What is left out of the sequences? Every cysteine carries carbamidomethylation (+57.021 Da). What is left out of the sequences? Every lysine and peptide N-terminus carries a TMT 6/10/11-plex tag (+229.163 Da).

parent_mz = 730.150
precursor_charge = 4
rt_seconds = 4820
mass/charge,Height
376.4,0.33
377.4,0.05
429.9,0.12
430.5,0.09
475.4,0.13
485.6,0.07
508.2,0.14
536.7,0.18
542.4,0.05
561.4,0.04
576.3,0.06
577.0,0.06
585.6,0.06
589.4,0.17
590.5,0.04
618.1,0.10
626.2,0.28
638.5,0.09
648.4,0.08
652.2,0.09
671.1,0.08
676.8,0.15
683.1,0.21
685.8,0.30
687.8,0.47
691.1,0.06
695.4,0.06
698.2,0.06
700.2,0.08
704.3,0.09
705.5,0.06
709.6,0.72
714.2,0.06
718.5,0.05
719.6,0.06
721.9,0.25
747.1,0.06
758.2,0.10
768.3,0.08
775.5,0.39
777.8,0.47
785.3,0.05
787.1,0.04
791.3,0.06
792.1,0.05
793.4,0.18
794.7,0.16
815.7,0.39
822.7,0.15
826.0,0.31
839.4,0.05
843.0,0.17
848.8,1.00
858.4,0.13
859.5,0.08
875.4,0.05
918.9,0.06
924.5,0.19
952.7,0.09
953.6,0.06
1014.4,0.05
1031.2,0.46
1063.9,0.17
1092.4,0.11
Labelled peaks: y1 376.4 | y1 isotope 377.4 | y6++ 429.9 | y3 561.4 | y9++ 618.1 | y4 648.4 | b11++ 685.8 | y20+++ 793.4 | y6 858.4 | y6 isotope 859.5 | b15++ 924.5 | b16++ 952.7
First choice: HSSTDVLLSVTGEQYGRPISGQK 99%
Calculated mass: 2916.5711 Da
Share of listed intensity explained: 17%
Backbone bonds with an ion: 9 of 22
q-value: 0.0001
Measured neutral mass: 2916.571 Da
Order not fixed by the main ion series: H1-S3, T4-T11, G12-Q14, P18-I19, G21-Q22

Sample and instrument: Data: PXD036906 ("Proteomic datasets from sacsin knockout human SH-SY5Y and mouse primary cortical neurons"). Taxon: Mus musculus. Proteins were proteolysed with trypsin. Peptide fragmentation: CID. Fragment m/z values are accurate only to about 0.5.